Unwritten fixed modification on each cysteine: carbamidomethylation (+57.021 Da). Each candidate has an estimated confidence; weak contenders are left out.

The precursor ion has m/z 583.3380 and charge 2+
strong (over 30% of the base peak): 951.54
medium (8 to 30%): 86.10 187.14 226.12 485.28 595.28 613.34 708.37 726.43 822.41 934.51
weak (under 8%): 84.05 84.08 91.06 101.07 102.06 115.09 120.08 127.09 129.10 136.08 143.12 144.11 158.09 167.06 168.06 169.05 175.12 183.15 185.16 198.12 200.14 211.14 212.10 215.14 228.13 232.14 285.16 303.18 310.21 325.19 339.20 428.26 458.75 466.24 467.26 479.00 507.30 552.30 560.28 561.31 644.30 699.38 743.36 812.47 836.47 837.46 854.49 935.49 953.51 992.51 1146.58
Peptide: TLPQLQGPVGR (0.99)
Modifications: none
Error: -0.1 ppm
Bonds covered: 8 of 10
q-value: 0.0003
Protein: UDP-N-acetylmuramoyl-L-alanyl-D-glutamate--2,6-diaminopimelate ligase (murE, Q59650)
Location: 320-330
Precursor neutral mass: 1164.661 Da
Residues the ladder does not order: T1-L2, P8-V9
Peak assignments:
- 84.05: imm. Q-NH3
- 86.10: imm. L/I
- 101.07: imm. Q
- 158.09: y1-NH3
- 175.12: y1
- 183.15: internal-LP-CO
- 187.14: a2
- 198.12: internal-PQ-CO
- 211.14: internal-LP
- 215.14: b2
- 226.12: internal-PQ
- 232.14: y2
- 339.20: internal-LPQ
- 428.26: y4
- 485.28: y5
- 613.34: y6
- 726.43: y7
- 837.46: y8-NH3
- 854.49: y8
- 934.51: y9-NH3
- 951.54: y9

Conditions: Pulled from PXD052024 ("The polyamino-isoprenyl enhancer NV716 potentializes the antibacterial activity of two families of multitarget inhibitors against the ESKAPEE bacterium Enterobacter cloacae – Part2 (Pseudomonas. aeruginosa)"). Organism(s): Pseudomonas aeruginosa BWHPSA046. Target proteins of the cyclophostin/cyclipostin analog inhibitor probe CyC32yne were captured from a total lysate of Pseudomonas aeruginosa PAO1 by click-chemistry activity-based protein profiling. Probe-treated lysate was compared with a DMSO control lysate by label-free proteomics. Recorded for this sample: strain: PAO1; material: total cell lysate; extract: streptavidin enrichment of desthiobiotin-clicked proteins. Proteins were subjected to digestion with trypsin. The mass spectrometer used for acquisition was Q Exactive Plus. Multiply charged fragments may be listed at their singly charged m/z, since the data were charge-deconvoluted.